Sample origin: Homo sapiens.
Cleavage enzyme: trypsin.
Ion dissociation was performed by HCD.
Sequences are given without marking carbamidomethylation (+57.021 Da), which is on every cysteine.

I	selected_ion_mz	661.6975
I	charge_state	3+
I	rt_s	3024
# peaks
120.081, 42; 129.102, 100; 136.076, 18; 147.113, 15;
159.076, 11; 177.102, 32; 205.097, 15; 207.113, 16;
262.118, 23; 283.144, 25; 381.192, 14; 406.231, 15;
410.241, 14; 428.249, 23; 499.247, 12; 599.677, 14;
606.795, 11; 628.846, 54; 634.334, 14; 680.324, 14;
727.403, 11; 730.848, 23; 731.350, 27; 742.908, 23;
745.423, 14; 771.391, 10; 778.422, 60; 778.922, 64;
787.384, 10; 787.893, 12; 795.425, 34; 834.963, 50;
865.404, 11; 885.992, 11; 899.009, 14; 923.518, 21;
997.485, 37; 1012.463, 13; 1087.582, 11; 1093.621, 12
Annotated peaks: 147.113 is y1+, 406.231 is y4+, 795.425 is y7+, 923.518 is y8+, 1093.621 is y10+, 628.846 is y11++, 742.908 is y13++, 778.422 is y14++, 834.963 is y15++, 899.009 is y16++, 599.677 is y16+++, 428.249 is b4+, 727.403 is b7+, 129.102 is y1-H2O+, 410.241 is b4-H2O+, 159.076 is a2+, 120.081 is immonium F, 136.076 is immonium Y, 778.922 is y14++ 13C
Sequence: GEKLAIDYGIKFLETSAK
Assignment confidence: 0.99
Theoretical neutral mass: 1982.0724 Da
Bond coverage: 10 of 17
From protein: Ras-related protein Rab-8B (RAB8B, Q92930)
Protein positions: 136-153
Neutral mass: 1982.071 Da